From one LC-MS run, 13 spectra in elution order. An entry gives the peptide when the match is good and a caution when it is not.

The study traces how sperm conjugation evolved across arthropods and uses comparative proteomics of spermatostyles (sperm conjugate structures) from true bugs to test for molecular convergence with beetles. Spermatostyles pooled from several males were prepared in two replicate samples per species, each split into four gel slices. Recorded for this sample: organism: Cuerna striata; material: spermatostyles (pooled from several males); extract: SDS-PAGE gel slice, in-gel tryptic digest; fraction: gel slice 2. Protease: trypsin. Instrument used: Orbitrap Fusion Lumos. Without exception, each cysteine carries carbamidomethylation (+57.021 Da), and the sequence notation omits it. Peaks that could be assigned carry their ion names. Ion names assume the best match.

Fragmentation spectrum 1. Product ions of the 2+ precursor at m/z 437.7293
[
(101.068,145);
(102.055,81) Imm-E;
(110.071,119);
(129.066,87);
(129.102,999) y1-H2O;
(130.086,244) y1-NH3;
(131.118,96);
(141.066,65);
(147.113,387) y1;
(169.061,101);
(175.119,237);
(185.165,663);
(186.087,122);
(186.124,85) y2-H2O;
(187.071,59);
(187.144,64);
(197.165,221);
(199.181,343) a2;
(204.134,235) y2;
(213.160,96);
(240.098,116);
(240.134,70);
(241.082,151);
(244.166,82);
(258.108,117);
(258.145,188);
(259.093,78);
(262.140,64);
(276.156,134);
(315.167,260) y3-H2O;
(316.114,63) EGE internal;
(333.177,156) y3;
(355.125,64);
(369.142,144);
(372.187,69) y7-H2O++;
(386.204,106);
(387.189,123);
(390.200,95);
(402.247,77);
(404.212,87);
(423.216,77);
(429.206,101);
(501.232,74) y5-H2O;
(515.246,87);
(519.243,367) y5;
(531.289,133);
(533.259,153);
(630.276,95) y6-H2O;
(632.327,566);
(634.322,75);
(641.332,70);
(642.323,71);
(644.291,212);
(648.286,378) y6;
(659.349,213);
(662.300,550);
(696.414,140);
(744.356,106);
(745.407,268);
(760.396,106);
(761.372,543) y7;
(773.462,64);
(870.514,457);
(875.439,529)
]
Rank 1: LLEGEEGK
Assignment confidence: 95%
Formula: C37H63N9O15; Theoretical neutral mass: 873.4444 Da; Bond coverage: 6 of 7

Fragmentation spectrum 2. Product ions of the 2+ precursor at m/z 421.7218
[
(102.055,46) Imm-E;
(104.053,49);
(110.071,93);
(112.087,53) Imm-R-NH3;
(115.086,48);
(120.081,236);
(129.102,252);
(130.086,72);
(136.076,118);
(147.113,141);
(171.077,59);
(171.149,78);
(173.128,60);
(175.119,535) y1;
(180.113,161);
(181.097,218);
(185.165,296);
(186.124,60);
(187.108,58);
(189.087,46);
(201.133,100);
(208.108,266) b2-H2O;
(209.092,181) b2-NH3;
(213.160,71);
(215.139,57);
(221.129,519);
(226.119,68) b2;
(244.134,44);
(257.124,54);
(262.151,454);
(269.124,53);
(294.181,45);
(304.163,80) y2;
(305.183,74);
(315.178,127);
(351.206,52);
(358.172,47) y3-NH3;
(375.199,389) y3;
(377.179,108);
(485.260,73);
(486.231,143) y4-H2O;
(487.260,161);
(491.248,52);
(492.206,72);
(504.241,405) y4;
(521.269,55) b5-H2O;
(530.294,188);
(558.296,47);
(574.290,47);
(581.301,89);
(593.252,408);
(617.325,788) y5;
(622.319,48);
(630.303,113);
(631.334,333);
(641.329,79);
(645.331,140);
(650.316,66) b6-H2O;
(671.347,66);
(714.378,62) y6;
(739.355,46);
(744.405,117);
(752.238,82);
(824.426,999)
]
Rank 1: QPLEAER
Assignment confidence: 98%
Formula: C35H59N11O13; Theoretical neutral mass: 841.4294 Da; Bond coverage: 6 of 6; From protein: Cilia- and flagella-associated protein 52 (g.14670, A0A1B6GZ07); Position in protein: 263-269

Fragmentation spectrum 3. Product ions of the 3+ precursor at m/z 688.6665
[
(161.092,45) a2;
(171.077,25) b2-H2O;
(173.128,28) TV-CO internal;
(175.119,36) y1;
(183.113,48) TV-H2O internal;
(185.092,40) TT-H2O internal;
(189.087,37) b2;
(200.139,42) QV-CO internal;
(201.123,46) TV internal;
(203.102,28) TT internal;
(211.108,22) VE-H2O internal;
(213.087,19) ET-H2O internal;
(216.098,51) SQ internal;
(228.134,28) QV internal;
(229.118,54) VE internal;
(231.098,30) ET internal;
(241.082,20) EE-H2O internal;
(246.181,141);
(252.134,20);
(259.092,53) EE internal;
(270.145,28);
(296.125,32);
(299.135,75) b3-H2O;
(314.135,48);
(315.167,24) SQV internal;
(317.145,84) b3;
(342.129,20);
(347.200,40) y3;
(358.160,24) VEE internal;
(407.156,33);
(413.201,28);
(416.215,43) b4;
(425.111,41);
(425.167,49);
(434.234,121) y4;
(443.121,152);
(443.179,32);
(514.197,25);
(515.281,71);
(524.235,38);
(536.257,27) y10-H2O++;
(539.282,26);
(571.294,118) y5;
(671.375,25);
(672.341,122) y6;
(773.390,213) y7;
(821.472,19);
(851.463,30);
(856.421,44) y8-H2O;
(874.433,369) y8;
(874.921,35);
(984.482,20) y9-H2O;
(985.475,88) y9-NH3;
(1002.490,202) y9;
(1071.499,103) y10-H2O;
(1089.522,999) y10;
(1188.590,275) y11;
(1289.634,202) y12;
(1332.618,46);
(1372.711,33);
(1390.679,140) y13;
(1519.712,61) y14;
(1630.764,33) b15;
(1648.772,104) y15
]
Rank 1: TSQVEETTVSQTTTHSATR
Assignment confidence: 99%
Formula: C82H138N26O36; Theoretical neutral mass: 2062.9767 Da; Bond coverage: 16 of 18

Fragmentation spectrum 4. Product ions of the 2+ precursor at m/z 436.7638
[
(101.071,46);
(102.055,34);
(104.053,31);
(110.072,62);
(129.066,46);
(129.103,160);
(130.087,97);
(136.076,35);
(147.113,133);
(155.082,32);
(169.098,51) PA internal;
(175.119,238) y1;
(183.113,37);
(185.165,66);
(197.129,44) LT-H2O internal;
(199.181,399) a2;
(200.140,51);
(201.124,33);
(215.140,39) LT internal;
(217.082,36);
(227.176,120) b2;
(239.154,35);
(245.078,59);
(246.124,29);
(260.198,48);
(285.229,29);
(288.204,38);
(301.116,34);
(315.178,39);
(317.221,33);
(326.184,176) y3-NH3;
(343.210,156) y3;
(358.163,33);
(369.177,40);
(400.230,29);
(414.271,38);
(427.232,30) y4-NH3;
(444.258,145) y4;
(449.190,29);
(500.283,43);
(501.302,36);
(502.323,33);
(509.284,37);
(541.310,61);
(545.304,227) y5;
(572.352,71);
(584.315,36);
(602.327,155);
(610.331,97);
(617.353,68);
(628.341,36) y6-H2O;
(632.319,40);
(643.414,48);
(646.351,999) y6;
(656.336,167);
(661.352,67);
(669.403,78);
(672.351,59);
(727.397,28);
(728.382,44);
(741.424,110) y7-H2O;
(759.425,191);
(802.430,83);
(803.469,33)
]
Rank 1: LLTTTPAR
Assignment confidence: 98%
Formula: C38H69N11O12; Theoretical neutral mass: 871.5127 Da; Bond coverage: 5 of 7; From protein: Uncharacterized protein (g.38316, A0A1B6FLN0); Position in protein: 11-18

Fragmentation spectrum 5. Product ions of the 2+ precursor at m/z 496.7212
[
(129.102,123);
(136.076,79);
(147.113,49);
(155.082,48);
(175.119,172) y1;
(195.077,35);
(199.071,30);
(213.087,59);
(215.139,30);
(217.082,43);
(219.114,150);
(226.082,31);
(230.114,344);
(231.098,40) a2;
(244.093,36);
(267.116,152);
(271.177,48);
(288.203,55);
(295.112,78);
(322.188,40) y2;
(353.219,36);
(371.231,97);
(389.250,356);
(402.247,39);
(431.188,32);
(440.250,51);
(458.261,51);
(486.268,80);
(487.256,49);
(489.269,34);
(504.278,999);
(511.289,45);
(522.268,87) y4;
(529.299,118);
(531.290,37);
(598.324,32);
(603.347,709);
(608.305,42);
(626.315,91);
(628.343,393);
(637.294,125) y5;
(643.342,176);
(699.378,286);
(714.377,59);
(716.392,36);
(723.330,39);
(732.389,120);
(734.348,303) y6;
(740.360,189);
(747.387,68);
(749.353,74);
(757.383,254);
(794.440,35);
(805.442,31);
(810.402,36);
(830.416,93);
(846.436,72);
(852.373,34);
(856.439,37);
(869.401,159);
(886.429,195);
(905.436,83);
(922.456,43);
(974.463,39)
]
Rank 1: EEPDAEFR
Assignment confidence: 80%
Looks chimeric with: KLESANNEVDTLR/3 at m/z 496.93, with y2 at 288.20, b3 at 371.23, y3 at 389.25, b4 at 458.26, y4 at 504.28, b5 at 529.30, y5 at 603.35, b6 at 643.34, y6 at 732.39, b7 at 757.38, y7 at 846.44, b8 at 886.43

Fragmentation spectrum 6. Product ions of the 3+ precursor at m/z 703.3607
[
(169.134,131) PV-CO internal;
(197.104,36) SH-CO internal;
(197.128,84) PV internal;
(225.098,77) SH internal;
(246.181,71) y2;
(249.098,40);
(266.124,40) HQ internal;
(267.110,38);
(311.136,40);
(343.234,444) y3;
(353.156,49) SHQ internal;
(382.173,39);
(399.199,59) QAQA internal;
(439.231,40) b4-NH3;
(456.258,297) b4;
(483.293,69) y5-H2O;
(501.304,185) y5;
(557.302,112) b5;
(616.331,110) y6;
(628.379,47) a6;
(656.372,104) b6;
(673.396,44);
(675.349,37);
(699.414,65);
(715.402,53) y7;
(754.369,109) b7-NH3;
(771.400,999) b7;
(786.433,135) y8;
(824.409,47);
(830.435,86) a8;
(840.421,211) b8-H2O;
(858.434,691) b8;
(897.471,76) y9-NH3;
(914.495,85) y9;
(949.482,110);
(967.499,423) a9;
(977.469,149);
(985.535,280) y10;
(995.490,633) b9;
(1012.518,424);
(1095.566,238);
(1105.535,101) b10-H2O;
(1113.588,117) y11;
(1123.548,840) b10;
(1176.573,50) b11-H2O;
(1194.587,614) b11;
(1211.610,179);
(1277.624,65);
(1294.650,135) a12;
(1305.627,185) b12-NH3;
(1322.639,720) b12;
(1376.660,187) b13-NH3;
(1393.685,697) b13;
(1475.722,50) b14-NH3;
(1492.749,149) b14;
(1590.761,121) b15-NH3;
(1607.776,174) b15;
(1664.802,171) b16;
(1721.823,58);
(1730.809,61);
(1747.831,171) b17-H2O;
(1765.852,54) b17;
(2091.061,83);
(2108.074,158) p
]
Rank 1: RIADTVDSHQAQAVDGTPVK
Assignment confidence: 99%
Formula: C88H146N28O32; Theoretical neutral mass: 2107.0658 Da; Bond coverage: 15 of 19; From protein: Hemocyanin/hexamerin middle domain-containing protein (g.21749, A0A1B6FNL6); Position in protein: 352-371

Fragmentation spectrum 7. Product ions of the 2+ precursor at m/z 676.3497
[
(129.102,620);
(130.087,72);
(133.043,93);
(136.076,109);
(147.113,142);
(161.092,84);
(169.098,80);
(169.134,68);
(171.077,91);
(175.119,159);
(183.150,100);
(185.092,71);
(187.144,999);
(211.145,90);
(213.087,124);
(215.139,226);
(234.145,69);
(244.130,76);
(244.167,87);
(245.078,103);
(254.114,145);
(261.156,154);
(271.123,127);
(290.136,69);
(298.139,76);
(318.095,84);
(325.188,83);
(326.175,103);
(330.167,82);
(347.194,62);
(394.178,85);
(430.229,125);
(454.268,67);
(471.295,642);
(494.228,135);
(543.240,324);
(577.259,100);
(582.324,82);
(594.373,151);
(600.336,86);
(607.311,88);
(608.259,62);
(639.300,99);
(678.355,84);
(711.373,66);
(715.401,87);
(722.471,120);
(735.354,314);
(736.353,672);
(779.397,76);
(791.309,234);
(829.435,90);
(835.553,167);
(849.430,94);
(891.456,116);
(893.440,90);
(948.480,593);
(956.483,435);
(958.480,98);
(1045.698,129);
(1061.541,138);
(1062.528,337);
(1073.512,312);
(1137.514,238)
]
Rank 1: unknown
Some peaks fit a peptide that may have been co-isolated: TLDENTALM(+15.99)AEK/2 at m/z 676.32, with y1 at 147.11, b2 at 215.14, b3 at 330.17, y3 at 347.19, y4 at 494.23, y5 at 607.31, y7 at 779.40, y8 at 893.44, y10 at 1137.51

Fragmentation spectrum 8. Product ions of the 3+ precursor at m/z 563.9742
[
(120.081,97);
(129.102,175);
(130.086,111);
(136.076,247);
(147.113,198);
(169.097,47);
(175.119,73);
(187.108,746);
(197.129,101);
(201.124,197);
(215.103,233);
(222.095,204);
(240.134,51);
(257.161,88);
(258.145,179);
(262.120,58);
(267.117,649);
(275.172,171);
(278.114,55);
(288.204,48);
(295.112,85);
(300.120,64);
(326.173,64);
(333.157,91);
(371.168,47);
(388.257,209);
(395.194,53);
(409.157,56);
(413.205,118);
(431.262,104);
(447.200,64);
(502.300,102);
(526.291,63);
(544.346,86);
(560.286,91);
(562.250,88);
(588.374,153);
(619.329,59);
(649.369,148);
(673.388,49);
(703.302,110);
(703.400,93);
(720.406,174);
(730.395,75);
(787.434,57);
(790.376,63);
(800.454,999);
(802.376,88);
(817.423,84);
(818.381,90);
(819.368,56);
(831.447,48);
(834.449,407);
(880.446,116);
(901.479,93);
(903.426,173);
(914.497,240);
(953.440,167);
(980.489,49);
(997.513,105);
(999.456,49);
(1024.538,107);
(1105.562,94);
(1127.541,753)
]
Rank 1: unassigned
Some peaks fit a peptide that may have been co-isolated: MYNAFNLQK/2 at m/z 564.78, with y1 at 147.11, y2 at 275.17, b2 at 295.11, y3 at 388.26, b3 at 409.16, y4 at 502.30, y5 at 649.37, y6 at 720.41, y7 at 834.45, y8 at 997.51

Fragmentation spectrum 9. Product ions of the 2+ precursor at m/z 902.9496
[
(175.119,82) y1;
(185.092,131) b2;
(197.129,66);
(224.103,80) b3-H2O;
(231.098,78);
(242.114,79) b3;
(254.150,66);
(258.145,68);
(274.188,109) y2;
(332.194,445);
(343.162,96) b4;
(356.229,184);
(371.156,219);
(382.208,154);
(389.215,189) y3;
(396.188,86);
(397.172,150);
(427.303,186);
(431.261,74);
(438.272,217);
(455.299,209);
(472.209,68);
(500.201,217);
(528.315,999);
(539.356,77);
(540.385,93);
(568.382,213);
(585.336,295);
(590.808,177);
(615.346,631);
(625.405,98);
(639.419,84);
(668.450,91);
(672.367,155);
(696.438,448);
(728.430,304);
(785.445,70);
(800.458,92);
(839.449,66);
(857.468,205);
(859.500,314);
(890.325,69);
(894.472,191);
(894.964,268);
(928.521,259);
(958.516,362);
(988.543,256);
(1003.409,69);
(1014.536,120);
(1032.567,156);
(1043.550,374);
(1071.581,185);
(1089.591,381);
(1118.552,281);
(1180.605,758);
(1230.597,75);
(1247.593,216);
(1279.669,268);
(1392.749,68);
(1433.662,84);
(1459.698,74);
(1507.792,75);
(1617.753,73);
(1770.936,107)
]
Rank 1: SPGTLVVSSYAPCPDVR
Assignment confidence: 40%
Looks chimeric with: QGIDLVHDQAEQAILR/2 at m/z 903.48, with y8 at 928.52, y9 at 1043.55, y10 at 1180.61, y13 at 1507.79

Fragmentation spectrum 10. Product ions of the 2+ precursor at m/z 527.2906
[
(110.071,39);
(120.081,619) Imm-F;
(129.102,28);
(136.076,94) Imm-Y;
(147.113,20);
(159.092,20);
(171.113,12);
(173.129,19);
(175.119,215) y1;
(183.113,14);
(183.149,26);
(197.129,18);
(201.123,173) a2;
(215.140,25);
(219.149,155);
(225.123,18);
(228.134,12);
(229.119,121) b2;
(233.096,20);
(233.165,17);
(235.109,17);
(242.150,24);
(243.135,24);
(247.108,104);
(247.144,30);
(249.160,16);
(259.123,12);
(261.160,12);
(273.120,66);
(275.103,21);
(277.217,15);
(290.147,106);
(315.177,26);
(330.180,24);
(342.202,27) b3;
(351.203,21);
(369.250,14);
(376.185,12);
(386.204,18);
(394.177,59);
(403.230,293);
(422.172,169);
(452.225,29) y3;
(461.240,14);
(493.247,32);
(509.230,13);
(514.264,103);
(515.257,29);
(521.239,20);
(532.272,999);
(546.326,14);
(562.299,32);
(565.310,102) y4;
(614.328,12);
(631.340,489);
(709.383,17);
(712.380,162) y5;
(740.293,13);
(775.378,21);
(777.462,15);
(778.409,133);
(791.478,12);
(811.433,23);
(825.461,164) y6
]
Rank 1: DILFLNYR
Assignment confidence: 75%

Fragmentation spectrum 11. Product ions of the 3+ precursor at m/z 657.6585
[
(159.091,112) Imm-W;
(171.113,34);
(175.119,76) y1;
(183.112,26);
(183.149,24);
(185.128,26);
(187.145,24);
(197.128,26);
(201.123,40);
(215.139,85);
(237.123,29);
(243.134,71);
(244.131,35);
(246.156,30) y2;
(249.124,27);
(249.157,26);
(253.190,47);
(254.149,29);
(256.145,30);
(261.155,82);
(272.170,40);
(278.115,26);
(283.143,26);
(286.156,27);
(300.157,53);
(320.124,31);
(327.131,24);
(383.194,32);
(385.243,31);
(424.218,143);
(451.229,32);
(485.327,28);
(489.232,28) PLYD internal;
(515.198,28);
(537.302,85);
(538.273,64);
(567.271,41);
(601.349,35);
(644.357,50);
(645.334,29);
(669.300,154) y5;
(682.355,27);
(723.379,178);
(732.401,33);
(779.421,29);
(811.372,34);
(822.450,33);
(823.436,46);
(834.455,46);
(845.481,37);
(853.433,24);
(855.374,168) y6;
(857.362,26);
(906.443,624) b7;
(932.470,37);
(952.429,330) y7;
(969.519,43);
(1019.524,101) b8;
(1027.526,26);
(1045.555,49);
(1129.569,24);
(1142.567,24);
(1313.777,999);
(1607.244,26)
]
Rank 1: NFRPLYDIPWMYEAR
Assignment confidence: 95%
Formula: C93H131N23O23S; Theoretical neutral mass: 1969.9509 Da; Bond coverage: 6 of 14; From protein: Staphylococcal nuclease domain-containing protein 1 (g.22034, A0A1B6EL67); Position in protein: 389-403

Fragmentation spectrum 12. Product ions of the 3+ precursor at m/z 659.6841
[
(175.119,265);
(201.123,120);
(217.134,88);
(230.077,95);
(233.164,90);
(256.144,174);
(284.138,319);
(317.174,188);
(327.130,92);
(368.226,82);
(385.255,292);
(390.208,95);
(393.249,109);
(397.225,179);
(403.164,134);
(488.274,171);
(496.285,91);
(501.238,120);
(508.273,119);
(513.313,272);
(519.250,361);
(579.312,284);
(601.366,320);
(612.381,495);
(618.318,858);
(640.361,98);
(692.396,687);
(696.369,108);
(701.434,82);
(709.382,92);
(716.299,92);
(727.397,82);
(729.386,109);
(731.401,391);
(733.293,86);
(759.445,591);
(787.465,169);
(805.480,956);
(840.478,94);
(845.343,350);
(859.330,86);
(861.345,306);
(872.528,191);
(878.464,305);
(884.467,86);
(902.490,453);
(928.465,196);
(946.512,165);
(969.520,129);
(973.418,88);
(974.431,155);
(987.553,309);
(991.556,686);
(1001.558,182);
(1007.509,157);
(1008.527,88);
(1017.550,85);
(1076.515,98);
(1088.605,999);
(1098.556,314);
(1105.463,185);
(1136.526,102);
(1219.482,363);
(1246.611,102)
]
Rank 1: none found
Some peaks fit a peptide that may have been co-isolated: MGVDIGCGTVDLFVQPIR/3 at m/z 659.67, with y1 at 175.12, y3 at 385.26, b4 at 403.16, y4 at 513.31, y5 at 612.38, b11 at 1105.46

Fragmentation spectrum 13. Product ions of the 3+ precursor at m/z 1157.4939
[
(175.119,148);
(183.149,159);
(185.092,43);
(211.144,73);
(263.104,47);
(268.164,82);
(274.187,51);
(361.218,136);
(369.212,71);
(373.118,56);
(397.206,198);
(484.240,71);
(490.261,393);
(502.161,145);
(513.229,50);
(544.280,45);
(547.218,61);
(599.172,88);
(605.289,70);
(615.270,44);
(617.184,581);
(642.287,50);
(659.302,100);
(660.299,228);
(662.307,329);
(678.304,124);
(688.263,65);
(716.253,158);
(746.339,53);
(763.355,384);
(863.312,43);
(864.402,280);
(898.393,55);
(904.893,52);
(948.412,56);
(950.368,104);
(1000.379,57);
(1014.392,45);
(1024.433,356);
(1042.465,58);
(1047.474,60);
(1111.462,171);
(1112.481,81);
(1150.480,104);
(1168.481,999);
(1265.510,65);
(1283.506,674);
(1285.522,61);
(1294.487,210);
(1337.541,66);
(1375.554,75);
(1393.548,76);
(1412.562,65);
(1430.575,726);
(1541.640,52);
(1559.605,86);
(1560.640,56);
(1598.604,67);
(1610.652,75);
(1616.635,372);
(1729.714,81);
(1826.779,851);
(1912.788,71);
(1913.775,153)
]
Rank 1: no reliable match